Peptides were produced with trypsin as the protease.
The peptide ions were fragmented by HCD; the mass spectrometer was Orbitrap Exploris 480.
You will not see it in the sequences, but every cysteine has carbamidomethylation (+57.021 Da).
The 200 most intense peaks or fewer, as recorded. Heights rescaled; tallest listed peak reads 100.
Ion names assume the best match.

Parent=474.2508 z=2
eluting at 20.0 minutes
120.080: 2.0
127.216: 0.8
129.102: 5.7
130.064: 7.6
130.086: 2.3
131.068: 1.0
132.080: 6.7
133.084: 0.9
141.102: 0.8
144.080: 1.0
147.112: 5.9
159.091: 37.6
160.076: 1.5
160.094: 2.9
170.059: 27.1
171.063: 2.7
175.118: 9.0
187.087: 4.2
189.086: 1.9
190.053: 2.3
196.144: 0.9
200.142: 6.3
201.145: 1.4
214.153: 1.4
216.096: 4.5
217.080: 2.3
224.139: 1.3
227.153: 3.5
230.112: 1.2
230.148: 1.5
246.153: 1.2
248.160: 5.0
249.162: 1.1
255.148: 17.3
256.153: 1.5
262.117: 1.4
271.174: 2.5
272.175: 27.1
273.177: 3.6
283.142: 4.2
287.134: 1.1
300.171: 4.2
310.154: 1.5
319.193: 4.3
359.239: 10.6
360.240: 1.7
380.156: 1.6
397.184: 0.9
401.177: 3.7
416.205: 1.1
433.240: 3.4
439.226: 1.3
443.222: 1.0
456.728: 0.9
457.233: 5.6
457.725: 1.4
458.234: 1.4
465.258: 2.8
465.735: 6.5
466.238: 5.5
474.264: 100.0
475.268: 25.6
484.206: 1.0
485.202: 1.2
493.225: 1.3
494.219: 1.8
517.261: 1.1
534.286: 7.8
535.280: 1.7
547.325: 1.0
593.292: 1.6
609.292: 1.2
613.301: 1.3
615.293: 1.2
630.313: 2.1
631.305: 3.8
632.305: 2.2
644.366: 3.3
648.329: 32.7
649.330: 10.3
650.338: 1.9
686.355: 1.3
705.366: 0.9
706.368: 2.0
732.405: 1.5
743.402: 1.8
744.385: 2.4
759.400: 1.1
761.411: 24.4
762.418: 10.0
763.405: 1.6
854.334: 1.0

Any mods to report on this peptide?
Nope.

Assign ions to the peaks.
147.112 (y1+); 248.160 (y2+); 319.193 (y3+); 433.240 (y4+); 534.286 (y5+); 648.329 (y6+); 761.411 (y7+); 300.171 (b2+); 129.102 (y1-H2O+); 130.086 (y1-NH3+); 230.148 (y2-H2O+); 517.261 (y5-NH3+); 630.313 (y6-H2O+); 631.305 (y6-NH3+); 743.402 (y7-H2O+); 744.385 (y7-NH3+); 397.184 (b3-NH3+); 272.175 (a2+); 465.735 (p-NH3++); 216.096 (internal NT); 287.134 (internal TNA); 401.177 (internal NTNA); 443.222 (internal LNTN); 159.091 (immonium W); 160.094 (immonium W isotope); 249.162 (y2+ isotope); 273.177 (a2+ isotope); 466.238 (p-NH3++ isotope); 632.305 (y6-NH3+ isotope); 649.330 (y6+ isotope); 650.338 (y6+ 2nd isotope); 762.418 (y7+ isotope)

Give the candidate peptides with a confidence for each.
WLNTNATK
Confidence: 99%
Next best: none in contention

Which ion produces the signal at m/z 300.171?
The identity of the m/z 300.171 peak is b2+: the first 2 residues (WL), charge 1+.

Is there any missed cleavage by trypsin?
Missed sites: 0.

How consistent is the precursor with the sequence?
The m/z should be 474.2509 in theory, so the error is -0.2 ppm.